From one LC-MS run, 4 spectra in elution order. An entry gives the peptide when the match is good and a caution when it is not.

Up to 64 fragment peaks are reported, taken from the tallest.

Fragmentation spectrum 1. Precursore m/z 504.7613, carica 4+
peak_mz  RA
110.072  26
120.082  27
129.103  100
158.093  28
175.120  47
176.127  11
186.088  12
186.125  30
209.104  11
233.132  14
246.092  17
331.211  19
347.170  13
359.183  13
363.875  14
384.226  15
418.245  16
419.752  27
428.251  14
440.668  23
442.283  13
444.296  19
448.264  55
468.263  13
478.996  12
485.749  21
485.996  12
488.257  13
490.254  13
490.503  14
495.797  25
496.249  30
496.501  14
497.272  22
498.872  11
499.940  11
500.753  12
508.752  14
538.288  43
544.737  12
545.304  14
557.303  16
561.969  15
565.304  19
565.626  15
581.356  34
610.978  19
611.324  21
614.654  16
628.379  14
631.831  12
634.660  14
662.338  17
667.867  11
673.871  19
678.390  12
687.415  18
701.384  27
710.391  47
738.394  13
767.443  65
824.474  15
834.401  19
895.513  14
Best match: NAFAHESGIHQHGVLKDR, 0.98
Formula: C87H134N30O26 | Intensity explained: 27%
Labelled peaks: 110.072 imm H | 120.082 imm F | 158.093 a2 | 175.120 y1 | 186.088 b2 | 363.875 y9(3+) | 418.245 y3 | 468.263 y8-NH3(2+) | 538.288 y14(3+) | 545.304 y9(2+) | 561.969 y15(3+) | 610.978 y16(3+) | 614.654 b17(3+) | 634.660 y17(3+) | 673.871 y12(2+) | 687.415 y6 | 738.394 y13(2+) | 824.474 y7

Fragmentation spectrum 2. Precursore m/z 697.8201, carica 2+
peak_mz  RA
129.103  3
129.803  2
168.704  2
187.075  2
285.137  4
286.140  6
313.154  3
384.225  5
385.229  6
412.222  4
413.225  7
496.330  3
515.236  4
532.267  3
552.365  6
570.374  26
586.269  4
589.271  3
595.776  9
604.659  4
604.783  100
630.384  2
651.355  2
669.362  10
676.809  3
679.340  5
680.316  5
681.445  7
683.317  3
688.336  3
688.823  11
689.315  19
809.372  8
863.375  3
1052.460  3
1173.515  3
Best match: SGGGGGGRGGYGGGRW, 0.60 or none of these, 0.40
Labelled peaks: 515.236 y5-NH3 | 532.267 y5 | 586.269 b8 | 595.776 b15(2+) | 688.823 precursor-H2O(2+) | 689.315 precursor-NH3(2+) | 809.372 y8 | 863.375 b11 | 1173.515 b15-NH3

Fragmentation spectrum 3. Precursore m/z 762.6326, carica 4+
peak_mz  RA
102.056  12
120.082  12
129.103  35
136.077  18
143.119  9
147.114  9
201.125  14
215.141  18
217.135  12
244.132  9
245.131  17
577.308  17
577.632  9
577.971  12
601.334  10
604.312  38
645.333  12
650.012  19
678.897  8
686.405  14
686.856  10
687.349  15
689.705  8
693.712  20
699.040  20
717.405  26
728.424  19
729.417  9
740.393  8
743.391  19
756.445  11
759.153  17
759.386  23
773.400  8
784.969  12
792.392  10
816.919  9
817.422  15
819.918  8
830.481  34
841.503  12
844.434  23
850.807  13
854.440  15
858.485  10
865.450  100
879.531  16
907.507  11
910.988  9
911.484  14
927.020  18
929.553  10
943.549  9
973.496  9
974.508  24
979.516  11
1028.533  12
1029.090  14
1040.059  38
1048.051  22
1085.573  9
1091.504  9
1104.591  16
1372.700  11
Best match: ELSTAMETEVNLPFITADASGPKHMMVK, 0.90
Formula: C132H215N33O43S3 | Intensity explained: 29%
Labelled peaks: 102.056 a1 | 120.082 imm F | 129.103 y1-H2O | 147.114 y1 | 215.141 a2 | 577.308 y16(3+) | 645.333 y5 | 686.856 y13(2+) | 743.391 y14(2+) | 816.919 y15(2+) | 817.422 y15(2+) iso1 | 865.450 y16(2+) | 973.496 y27(3+) | 1085.573 y10 | 1091.504 b10 | 1372.700 y13

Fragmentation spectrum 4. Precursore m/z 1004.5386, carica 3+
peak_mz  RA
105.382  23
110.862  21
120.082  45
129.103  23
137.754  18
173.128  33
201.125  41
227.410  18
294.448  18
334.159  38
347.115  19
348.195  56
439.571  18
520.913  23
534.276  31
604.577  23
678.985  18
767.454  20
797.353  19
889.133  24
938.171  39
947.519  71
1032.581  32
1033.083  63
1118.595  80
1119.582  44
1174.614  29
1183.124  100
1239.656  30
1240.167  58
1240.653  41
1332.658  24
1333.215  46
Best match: TVFWIEGDGIGPDVWKAGRPVLDAAVDK, 0.90
Formula: C139H211N35O40 | Intensity explained: 62%
Labelled peaks: 120.082 imm F | 129.103 y1-H2O | 173.128 a2 | 201.125 b2 | 334.159 FW internal | 348.195 b3 | 534.276 b4 | 947.519 y18(2+) | 1032.581 y20(2+) | 1033.083 y20(2+) iso1 | 1118.595 y22(2+) | 1174.614 y23-NH3(2+) | 1183.124 y23(2+) | 1239.656 y24(2+) | 1240.167 y24(2+) iso1

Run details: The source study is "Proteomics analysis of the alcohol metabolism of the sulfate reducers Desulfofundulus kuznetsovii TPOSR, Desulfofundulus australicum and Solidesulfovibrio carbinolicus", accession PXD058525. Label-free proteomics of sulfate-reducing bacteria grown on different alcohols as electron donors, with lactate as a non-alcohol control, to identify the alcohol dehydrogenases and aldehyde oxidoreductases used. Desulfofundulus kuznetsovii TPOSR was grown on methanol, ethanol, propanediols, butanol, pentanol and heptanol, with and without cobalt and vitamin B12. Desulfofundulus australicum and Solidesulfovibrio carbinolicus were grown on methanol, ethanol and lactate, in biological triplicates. Protease: trypsin. MS2 spectra: HCD, acquired on Orbitrap Exploris 480.